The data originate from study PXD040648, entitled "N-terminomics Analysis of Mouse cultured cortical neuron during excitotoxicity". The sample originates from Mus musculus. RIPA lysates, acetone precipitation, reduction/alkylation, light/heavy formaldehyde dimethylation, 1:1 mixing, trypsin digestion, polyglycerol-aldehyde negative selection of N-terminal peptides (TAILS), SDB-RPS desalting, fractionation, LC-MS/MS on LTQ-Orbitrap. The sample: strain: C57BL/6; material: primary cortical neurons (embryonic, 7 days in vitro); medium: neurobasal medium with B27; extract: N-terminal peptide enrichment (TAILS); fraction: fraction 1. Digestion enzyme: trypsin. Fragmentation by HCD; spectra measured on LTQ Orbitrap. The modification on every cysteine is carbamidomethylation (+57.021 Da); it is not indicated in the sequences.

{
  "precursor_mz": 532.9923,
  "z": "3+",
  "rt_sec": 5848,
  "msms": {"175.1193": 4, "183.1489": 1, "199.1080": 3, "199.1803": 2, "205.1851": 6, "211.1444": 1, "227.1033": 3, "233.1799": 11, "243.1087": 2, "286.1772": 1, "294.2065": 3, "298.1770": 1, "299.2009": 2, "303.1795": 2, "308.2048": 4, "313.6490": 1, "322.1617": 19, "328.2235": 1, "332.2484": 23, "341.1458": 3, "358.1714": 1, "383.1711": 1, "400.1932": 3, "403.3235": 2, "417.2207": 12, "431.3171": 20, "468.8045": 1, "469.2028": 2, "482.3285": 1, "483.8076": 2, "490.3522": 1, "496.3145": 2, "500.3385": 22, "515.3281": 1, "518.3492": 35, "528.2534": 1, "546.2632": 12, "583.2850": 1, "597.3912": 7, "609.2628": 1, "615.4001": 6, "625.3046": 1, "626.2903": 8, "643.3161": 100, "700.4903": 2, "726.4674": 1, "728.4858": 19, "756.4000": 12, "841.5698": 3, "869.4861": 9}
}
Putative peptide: (me2+4)-SIVVSPILIPENQR
Reliability: fairly confident
Modified residues: a deuterated dimethyl label on the N-terminus
Calculated mass: 1595.9548 Da
Error: +0.1 ppm
Share of listed intensity explained: 93%
Precursor neutral mass: 1595.955 Da
Peak labels:
175.1193	y(1)
183.1489	internal PI-28
199.1080	internal PE-28
205.1851	a(2)
211.1444	internal PI
227.1033	internal PE
233.1799	b(2)
243.1087	internal NQ
286.1772	internal VVS
298.1770	internal SPI
303.1795	y(2)
313.6490	y(5)-17^2+
322.1617	y(5)^2+
332.2484	b(3)
341.1458	internal PEN
400.1932	y(3)-17
403.3235	a(4)
417.2207	y(3)
431.3171	b(4)
469.2028	internal PENQ
490.3522	a(5)
500.3385	b(5)-18
518.3492	b(5)
528.2534	y(4)-18
546.2632	y(4)
597.3912	b(6)-18
615.4001	b(6)
625.3046	y(5)-18
626.2903	y(5)-17
643.3161	y(5)
700.4903	a(7)
728.4858	b(7)
756.4000	y(6)
841.5698	b(8)
869.4861	y(7)